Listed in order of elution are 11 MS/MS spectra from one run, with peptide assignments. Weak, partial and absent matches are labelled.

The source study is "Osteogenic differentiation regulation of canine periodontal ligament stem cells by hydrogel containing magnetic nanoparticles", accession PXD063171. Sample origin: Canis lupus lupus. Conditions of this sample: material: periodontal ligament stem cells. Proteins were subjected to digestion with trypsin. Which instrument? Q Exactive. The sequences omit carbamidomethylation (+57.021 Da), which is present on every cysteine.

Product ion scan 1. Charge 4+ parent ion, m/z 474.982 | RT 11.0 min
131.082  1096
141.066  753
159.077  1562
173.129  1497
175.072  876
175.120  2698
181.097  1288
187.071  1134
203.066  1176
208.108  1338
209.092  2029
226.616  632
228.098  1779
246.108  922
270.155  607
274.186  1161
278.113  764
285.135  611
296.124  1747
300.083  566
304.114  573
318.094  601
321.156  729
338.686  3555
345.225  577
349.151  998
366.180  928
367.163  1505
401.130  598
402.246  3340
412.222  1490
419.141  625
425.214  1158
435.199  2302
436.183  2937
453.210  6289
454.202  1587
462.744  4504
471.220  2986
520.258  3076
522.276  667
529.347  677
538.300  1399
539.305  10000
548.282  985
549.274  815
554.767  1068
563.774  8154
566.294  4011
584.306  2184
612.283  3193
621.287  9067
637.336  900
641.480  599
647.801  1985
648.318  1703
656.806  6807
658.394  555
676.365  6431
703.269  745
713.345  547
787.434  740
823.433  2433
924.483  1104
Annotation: y1 +R 175.120, y2 +V 274.186, y3 +Q 402.246, y4 +H 539.305, y4++ 270.155, y5 +H 676.365, y5++ 338.686, y6 +F 823.433, y6++ 412.222, y7 +T 924.483, y7++ 462.744, y8++ +D 520.258, y9++ +S 563.774, y10++ +D 621.287, y11++ +A 656.806, y12++ +L 713.345, b5 471.220, b6 +L 584.306, y4-NH3 522.276, y9-H2O++ 554.767, y10-H2O++ 612.283, y11-H2O++ 647.801, b2-H2O 208.108, b2-NH3 209.092, b3-NH3 296.124, b4-H2O 366.180, b4-NH3 367.163, b5-H2O 453.210, b6-H2O 566.294, b7-H2O 637.336, internal SA-CO 131.082, internal SA-H2O 141.066, internal SA 159.077, internal DS-CO 175.072, internal AD 187.071, internal DS 203.066, internal SAS-H2O 228.098, internal SAS 246.108, internal FH 285.135, internal DSD-H2O 300.083, internal SDT 304.114, internal DSD 318.094, internal DSDT 419.141
Best candidate: QPSASLADSDTFHHQVR selected as M+1
Assignment confidence: 99%
Close rivals: n/a
PTMs: none
Molecular formula: C80H122N26O28
Explained intensity: 82%
From protein: Emerin (EMD, A0A8P0TKG1)

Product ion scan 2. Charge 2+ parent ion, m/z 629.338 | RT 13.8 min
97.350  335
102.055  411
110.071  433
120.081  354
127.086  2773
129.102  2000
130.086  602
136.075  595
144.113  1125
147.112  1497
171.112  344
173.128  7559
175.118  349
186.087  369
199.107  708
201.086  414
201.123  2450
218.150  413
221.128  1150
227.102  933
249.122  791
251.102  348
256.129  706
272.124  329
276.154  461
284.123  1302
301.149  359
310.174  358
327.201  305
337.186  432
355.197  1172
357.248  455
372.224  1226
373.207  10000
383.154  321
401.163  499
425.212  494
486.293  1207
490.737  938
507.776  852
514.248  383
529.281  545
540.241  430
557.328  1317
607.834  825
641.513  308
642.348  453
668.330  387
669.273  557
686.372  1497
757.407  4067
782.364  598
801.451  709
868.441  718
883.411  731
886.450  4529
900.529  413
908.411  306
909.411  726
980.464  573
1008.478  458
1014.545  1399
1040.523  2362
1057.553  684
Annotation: y1 +K 147.112, y2 +E 276.154, y3 +P 373.207, y4 +L 486.293, y5 +A 557.328, y6 +E 686.372, y7 +A 757.407, y8 +E 886.450, y9 +K[Carbamyl] 1057.553, y9++ 529.281, b2 +SL 201.123, b3 +K[Carbamyl] 372.224, y1-H2O 129.102, y1-NH3 130.086, y9-NH3 1040.523, b3-NH3 355.197, b8-NH3 868.441, a2 173.128, internal PE-CO 199.107, internal EA 201.086, internal PE 227.102, internal AEA 272.124, internal K[Carbamyl]E 301.149, internal EAEA 401.163, imm(E) 102.055
Best candidate: SLK[Carbamyl]EAEALPEK
Assignment confidence: 90%
Close rivals: n/a
PTMs: carbamylation on K3
Molecular formula: C54H92N14O20
Explained intensity: 66%

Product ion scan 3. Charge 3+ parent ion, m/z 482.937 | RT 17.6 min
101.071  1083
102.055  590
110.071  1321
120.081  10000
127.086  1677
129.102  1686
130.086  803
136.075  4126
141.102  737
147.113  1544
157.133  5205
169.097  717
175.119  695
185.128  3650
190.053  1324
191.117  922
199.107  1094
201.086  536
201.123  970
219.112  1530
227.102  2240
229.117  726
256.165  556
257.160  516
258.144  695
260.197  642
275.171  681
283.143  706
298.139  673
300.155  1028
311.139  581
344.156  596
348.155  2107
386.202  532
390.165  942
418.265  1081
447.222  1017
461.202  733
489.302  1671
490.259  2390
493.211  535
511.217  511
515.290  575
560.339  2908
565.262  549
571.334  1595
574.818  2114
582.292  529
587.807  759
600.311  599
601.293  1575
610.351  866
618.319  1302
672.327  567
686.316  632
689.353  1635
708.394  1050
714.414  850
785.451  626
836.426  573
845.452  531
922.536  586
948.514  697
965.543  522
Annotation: y1 +K 147.113, y2 +L 260.197, y4 +GT 418.265, y5 +A 489.302, y6 +A 560.339, y9 +YAK[Carbamyl] 965.543, b2 +AL 185.128, b3 +A 256.165, y1-H2O 129.102, y1-NH3 130.086, y4-NH3++ 201.123, y7-NH3 714.414, y8-NH3 785.451, y9-NH3 948.514, y11-NH3++ 587.807, a2 157.133, internal APE 298.139, internal PEY 390.165, internal APEY 461.202, imm(E) 102.055, imm(Y) 136.075
Best candidate: ALAPEYAK[Carbamyl]AAGTLK
Assignment confidence: 90%
Close rivals: n/a
PTMs: carbamylation on K8
Molecular formula: C65H107N17O20
Explained intensity: 38%
From protein: Protein disulfide-isomerase (P4HB, A0A8C0RUF5)

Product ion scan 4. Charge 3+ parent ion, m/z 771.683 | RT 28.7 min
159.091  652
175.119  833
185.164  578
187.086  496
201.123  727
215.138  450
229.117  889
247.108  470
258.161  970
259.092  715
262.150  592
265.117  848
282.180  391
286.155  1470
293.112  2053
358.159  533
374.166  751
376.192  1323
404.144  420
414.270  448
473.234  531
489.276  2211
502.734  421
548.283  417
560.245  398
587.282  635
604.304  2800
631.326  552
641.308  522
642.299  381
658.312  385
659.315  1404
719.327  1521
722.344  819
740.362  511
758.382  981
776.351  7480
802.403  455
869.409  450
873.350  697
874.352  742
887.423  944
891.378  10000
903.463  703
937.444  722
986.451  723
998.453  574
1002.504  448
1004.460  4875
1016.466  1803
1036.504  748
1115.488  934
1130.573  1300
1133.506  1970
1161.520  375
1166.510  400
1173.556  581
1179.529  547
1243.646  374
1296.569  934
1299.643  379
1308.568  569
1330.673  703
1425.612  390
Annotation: y1 +R 175.119, y2 +S 262.150, y3 +N 376.192, y4 +I 489.276, y5 +D 604.304, y6 +D 719.327, y7 +G 776.351, y8 +D 891.378, y9 +L 1004.460, y9++ 502.734, y10 +E 1133.506, y11 +Y 1296.569, y12 +E 1425.612, b2 +VW 286.155, b6 659.315, b7 +V 758.382, b8 +E 887.423, b9 +E 1016.466, b10 +Y 1179.529, b11 +E 1308.568, y5-NH3 587.282, y8-NH3 874.352, y9-H2O 986.451, y10-H2O 1115.488, b6-H2O 641.308, b8-H2O 869.409, b9-H2O 998.453, b10-H2O 1161.520, a2 258.161, internal VE-CO 201.123, internal VE 229.117, internal EE 259.092, internal EY-CO 265.117, internal EY 293.112, internal VEE 358.159, internal TSGQ 374.166, imm(W) 159.091
Best candidate: VWTSGQVEEYELDGDDINSR selected as M+1
Assignment confidence: 99%
Close rivals: n/a
PTMs: none
Molecular formula: C98H146N26O39
Explained intensity: 79%
From protein: Aquaporin-1 (AQP1, Q9N2J4)

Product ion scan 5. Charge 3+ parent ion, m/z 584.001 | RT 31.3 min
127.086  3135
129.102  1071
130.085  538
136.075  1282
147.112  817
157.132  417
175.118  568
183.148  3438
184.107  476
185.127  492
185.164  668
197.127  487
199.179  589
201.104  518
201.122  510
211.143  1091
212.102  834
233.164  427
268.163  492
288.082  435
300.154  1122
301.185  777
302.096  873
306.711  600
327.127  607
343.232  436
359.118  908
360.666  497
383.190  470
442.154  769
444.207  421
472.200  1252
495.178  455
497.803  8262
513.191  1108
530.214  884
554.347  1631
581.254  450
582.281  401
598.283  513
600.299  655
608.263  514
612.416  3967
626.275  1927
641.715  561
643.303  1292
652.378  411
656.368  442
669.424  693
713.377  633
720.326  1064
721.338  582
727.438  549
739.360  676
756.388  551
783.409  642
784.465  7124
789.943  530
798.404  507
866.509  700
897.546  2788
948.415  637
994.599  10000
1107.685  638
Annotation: y1 +K 147.112, y3 +PV 343.232, y5 +LR 612.416, y5++ 306.711, y6 +D 727.438, y7 +G 784.465, y8 +I 897.546, y9 +P 994.599, y9++ 497.803, y10 +L 1107.685, y10++ 554.347, y15++ 789.943, b5 530.214, b6 +L 643.303, b7 +L 756.388, y1-H2O 129.102, y1-NH3 130.085, b2-NH3 212.102, b3-NH3 327.127, b4-NH3 442.154, b5-NH3 513.191, b6-NH3 626.275, b7-NH3 739.360, internal AL-CO 157.132, internal LP-CO 183.148, internal AL 185.127, internal PV 197.127, internal LP 211.143, internal PIG 268.163, internal GDD 288.082, internal DAL 300.154, internal DDA 302.096, internal GDDA 359.118, internal PIGD 383.190, internal PIGDLR 652.378
Best candidate: [Carbamyl]-KGDDALLPIGDLRPVK
Assignment confidence: 85%
Close rivals: something else (confidence 15%)
PTMs: carbamylation on the N-terminus
Molecular formula: C77H132N22O24
Explained intensity: 74%
From protein: Intercellular adhesion molecule 1 (ICAM1, P33729)

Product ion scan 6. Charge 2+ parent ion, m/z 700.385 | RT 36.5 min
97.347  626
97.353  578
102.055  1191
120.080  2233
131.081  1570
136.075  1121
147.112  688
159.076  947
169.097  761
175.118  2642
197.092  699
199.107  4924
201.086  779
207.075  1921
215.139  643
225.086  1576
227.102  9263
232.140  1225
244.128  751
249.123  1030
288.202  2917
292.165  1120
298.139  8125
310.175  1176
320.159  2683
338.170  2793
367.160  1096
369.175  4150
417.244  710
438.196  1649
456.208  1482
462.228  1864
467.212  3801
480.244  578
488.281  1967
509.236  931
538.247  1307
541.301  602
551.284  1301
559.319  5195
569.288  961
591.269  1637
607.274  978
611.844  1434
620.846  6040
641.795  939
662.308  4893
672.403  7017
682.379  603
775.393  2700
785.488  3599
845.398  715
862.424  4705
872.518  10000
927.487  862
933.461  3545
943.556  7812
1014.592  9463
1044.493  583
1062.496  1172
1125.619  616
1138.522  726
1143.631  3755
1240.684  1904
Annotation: y1 +R 175.118, y2 +L 288.202, y3 +E 417.244, y4 +A 488.281, y5 +A 559.319, y6 +L 672.403, y7 +L 785.488, y8 +S 872.518, y9 +A 943.556, y10 +A 1014.592, y11 +E 1143.631, y12 +P 1240.684, y12++ 620.846, b2 +SA 159.076, b5 +PEA 456.208, y11-H2O 1125.619, y12-H2O++ 611.844, b4-H2O 367.160, b5-H2O 438.196, b6-H2O 509.236, a2 131.081, internal AP 169.097, internal PE-CO 199.107, internal EA 201.086, internal PE 227.102, internal APE 298.139, internal APEA 369.175, internal PEAASL 569.288, imm(E) 102.055
Best candidate: SAPEAASLLAAELR selected as M+1
Assignment confidence: 99%
Close rivals: n/a
PTMs: none
Molecular formula: C60H103N17O21
Explained intensity: 65%

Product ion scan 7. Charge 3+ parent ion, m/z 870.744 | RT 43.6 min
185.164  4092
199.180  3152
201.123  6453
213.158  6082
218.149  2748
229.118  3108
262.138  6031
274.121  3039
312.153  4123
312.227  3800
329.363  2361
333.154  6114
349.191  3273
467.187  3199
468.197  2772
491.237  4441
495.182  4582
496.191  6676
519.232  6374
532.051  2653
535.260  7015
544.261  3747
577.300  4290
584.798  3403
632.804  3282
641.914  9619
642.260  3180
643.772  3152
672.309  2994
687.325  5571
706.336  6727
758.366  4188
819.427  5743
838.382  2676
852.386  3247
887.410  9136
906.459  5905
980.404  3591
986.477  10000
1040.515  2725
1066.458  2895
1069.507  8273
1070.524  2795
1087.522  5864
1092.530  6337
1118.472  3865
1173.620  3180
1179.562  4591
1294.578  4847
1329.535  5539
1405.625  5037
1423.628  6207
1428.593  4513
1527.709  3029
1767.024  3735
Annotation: y2 +AK 218.149, y3 +M 349.191, y5 +DL 577.300, y6 +E 706.336, y7 +L 819.427, y8 +S 906.459, y10 +GE 1092.530, y11 +S 1179.562, y12 +D 1294.578, y13 +E 1423.628, b6 687.325, b7 +A 758.366, b8 +E 887.410, b9 +V 986.477, b10 +T 1087.522, b10++ 544.261, b16++ 852.386, y2-NH3 201.123, y13-H2O 1405.625, b10-H2O 1069.507, b10-H2O++ 535.260, b11-H2O++ 584.798, internal EV 229.118
Best candidate: KQEDSVAEVTVEDSGESLEDLMAK selected as M+1
Assignment confidence: 99%
Close rivals: n/a
PTMs: none
Molecular formula: C107H177N27O46S
Explained intensity: 49%

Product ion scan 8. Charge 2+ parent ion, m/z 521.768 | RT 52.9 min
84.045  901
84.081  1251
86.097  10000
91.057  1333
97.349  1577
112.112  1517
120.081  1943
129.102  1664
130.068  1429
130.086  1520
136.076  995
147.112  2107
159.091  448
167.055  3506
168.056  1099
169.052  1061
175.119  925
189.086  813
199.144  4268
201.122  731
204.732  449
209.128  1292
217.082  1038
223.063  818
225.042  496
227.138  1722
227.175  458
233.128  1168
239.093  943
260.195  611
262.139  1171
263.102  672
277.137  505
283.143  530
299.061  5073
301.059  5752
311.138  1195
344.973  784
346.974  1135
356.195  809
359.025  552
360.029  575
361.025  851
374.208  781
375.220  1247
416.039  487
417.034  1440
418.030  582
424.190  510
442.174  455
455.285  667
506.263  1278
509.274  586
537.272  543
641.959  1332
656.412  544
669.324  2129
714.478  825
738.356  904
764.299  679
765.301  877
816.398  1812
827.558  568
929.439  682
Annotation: y1 +K 147.112, y2 +D 262.139, y3 +L 375.220, y4 +M 506.263, y5 +Y 669.324, y6 +F 816.398, b2 +[Delta:H(2)C(2)]-LS 227.138, b3 +F 374.208, b4 +Y 537.272, y1-H2O 129.102, y1-NH3 130.086, b2-H2O 209.128, b3-H2O 356.195, a1 112.112, a2 199.144, a4 509.274, internal FY-CO 283.143, internal FY 311.138, imm(K-NH3) 84.081, imm(L/I) 86.097, imm(F) 120.081, imm(Y) 136.076
Best candidate: [Delta:H(2)C(2)]-LSFYMLDK
Assignment confidence: 75%
Close rivals: something else (confidence 25%)

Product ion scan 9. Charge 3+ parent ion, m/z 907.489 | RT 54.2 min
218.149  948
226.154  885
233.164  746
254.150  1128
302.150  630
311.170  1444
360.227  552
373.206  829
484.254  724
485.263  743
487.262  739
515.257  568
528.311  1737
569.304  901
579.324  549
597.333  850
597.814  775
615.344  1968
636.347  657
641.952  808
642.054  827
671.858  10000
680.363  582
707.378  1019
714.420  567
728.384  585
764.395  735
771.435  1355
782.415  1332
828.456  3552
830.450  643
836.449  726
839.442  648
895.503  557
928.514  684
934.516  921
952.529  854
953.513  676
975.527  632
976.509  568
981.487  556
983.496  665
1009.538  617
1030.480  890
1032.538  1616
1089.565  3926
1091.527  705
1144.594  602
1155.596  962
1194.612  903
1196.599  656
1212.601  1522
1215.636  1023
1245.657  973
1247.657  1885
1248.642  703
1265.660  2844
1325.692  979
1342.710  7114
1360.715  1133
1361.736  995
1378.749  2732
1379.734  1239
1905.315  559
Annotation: y2 +AK 218.149, y4 +AA 360.227, y6 +PA 528.311, y7 +S 615.344, y8 +V 714.420, y9 +G 771.435, y10 +G 828.456, y11 +F 975.527, y12 +G 1032.538, y13 +G 1089.565, y15 +GV 1245.657, y16 +P 1342.710, y16++ 671.858, b7 484.254, b8 +L 597.333, b11 +GAG 782.415, b12 +G 839.442, b13 +L 952.529, b14 +G 1009.538, b17 +AGG 1194.612, b18 +A 1265.660, b19 +I 1378.749, y16-NH3 1325.692, b8-H2O 579.324, b9-H2O 636.347, b10-H2O 707.378, b11-H2O 764.395, b13-H2O 934.516, b18-H2O 1247.657, b19-H2O 1360.715, internal PGV 254.150, internal PGVG 311.170, internal PGVGGF 515.257
Best candidate: GLGGAGALGAGGLGAGGAIPGVGGFGGVSPAAAAK
Assignment confidence: 99%
Close rivals: n/a
PTMs: none
Molecular formula: C119H194N36O37
Explained intensity: 71%
From protein: Elastin (ELN, A0A8P0SS84)

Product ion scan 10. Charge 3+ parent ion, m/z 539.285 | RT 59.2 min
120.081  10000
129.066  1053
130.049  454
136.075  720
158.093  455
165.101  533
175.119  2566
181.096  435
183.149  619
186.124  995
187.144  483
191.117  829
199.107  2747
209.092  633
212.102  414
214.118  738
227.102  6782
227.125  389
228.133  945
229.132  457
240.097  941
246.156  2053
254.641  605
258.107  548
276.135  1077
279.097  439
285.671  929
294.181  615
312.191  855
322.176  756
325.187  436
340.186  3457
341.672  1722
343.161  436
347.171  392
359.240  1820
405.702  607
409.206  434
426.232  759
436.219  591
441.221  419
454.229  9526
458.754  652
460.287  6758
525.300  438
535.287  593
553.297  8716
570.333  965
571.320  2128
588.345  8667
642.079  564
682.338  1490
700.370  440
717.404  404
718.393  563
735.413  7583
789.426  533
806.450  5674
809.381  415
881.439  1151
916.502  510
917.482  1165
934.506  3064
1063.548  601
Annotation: y1 +R 175.119, y2 +A 246.156, y3 +I 359.240, y4 +T 460.287, y5 +Q 588.345, y6 +F 735.413, y7 +A 806.450, y8 +Q 934.506, y9 +E 1063.548, b2 +[Delta:H(2)C(2)]-EA 227.102, b3 +I 340.186, b4 +N 454.229, b5 +V 553.297, b6 +E 682.338, b8 +QA 881.439, y1-NH3 158.093, y2-NH3 229.132, y5-H2O 570.333, y5-NH3 571.320, y5-H2O++ 285.671, y6-H2O 717.404, y6-NH3 718.393, y7-NH3 789.426, y8-H2O 916.502, y8-NH3 917.482, y8-H2O++ 458.754, b2-H2O 209.092, b3-H2O 322.176, b4-H2O 436.219, b5-H2O 535.287, a2 199.107, a3 312.191, a4 426.232, a5 525.300, internal NV-CO 186.124, internal NV 214.118, internal IN 228.133, internal EQ-H2O 240.097, internal EQ 258.107, internal FQ 276.135, internal NVE 343.161, internal QAF 347.171, imm(F) 120.081
Best candidate: [Delta:H(2)C(2)]-EAINVEQAFQTIAR
Assignment confidence: 85%
Close rivals: something else (confidence 15%)
PTMs: an acetaldehyde adduct on the N-terminus
Explained intensity: 89%

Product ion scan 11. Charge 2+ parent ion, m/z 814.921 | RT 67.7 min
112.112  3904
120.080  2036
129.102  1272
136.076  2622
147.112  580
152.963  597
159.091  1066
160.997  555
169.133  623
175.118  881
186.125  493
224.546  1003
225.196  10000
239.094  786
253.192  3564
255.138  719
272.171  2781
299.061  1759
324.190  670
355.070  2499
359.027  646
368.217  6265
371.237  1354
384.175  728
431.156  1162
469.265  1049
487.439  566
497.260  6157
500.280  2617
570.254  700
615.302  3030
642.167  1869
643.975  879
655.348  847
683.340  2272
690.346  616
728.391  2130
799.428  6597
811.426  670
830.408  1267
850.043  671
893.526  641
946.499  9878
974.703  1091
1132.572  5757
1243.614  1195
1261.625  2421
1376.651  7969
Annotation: y1 +R 175.118, y2 +P 272.171, y3 +V 371.237, y4 +E 500.280, y5 +D 615.302, y6 +L 728.391, y7 +A 799.428, y8 +F 946.499, y9 +W 1132.572, y10 +E 1261.625, y11 +D 1376.651, b2 +[Delta:H(2)C(2)]-LL 253.192, b3 +D 368.217, b4 +E 497.260, b5 +W 683.340, b6 +F 830.408, y10-H2O 1243.614, a1 112.112, a2 225.196, a4 469.265, internal DEW 431.156, imm(F) 120.080, imm(W) 159.091
Best candidate: [Delta:H(2)C(2)]-LLDEWFALDEVPR
Assignment confidence: 85%
Close rivals: something else (confidence 15%)
PTMs: an acetaldehyde adduct on the N-terminus
Explained intensity: 78%